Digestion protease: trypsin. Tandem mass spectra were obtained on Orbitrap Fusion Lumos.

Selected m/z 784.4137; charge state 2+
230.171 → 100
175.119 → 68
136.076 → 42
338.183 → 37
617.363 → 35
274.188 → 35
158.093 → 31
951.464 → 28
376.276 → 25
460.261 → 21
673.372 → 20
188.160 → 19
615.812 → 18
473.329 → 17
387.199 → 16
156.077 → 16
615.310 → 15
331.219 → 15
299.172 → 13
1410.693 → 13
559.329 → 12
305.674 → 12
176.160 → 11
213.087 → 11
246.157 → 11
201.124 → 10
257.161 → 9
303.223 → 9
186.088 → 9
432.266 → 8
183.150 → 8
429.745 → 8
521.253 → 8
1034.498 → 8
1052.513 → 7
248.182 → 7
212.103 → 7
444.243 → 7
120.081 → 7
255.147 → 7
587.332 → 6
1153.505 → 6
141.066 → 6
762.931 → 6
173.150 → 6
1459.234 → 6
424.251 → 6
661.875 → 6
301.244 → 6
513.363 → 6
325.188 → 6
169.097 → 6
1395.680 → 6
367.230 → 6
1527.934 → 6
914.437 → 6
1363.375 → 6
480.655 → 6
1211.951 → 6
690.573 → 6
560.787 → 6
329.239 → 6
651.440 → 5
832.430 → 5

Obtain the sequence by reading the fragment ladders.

The precursor's neutral mass is 1566.813 Da, given m/z 784.4137 and charge 2+.

We read the y series from the C-terminus, starting from water plus a proton (19.018):
y1 175.119: +156.101 = R
y2 274.188: +99.069 = V
y ion 617.363: +343.175 = residues left unassigned
How far from the last y ion to MH+? 950.46 = residues left unassigned

b fragments, read from the N-terminus, starting with one proton (1.007):
b1 331.219: +330.212 = T with the terminal +229.16
b2 460.261: +129.042 = E
b3 559.329: +99.068 = V
b4 673.372: +114.043 = N
b6 951.464: +278.092 = a gap (could be D + Y, or F + M, or M + M(+15.99), in either order)
b7 1052.513: +101.049 = T

Given the precursor mass, the b ion at 1052.513 and the y ion at 274.188 break bonds that are 242.13 apart: a gap (could be E + L/I, in either order)

Partial sequence: [TMT6plex]-TEVN[278.092 Da]T[242.13 Da]VR.

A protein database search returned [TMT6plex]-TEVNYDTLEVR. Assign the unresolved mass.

YD accounts for the 278.092 gap (calc. 278.090).
LE accounts for the 242.13 gap (calc. 242.127).
Total: 1566.809 Da calculated, 1566.813 Da from the precursor.

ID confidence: secure
Ions assigned:
ion	m/z
Imm-Y	136.076
y1-17	158.093
y1	175.119
whole tag	230.171
y2-17	257.161
y2	274.188
a1	303.223
b1	331.219
a2	432.266
b2	460.261
b3	559.329
y5	617.363
b4	673.372
b6	951.464
b7-18	1034.498
b7	1052.513